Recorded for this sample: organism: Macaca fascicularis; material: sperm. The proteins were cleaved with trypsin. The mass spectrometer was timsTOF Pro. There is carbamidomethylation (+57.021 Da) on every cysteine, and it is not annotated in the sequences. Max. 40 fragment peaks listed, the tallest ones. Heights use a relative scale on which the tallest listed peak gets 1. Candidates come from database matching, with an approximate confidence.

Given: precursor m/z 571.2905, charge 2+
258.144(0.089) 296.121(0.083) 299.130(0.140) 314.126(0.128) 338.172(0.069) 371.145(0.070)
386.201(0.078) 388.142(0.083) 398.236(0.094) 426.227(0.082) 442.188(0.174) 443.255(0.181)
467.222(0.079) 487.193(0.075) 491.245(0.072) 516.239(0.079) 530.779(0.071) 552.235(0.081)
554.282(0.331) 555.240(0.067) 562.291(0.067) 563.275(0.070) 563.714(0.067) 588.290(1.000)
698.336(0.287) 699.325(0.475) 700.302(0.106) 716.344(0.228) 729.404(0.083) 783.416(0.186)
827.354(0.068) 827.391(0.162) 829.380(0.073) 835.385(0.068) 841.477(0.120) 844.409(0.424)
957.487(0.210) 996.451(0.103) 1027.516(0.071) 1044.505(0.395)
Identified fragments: {"y(4)+": 491.245, "y(5)+": 588.290, "y(6)+": 716.344, "y(7)+": 844.409, "y(8)+": 957.487, "y(9)+": 1044.505, "b(4)+": 426.227, "b(5)+": 554.282, "y(2)-NH3+": 258.144, "y(3)-H2O+": 386.201, "y(6)-H2O+": 698.336, "y(6)-NH3+": 699.325, "y(7)-NH3+": 827.391, "y(9)-NH3+": 1027.516, "a(4)+": 398.236, "precursor-H2O++": 562.291, "internal QPSE": 442.188}
Rank 1: PSLQQPSEQK
Confidence: 99%
Runners-up: none found
Modifications: none
Share of listed intensity explained: 66%
Backbone bonds with an ion: 6 of 9
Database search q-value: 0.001
Cleavage: one end was not made by the enzyme
Order not shown by the fragments: S7-K10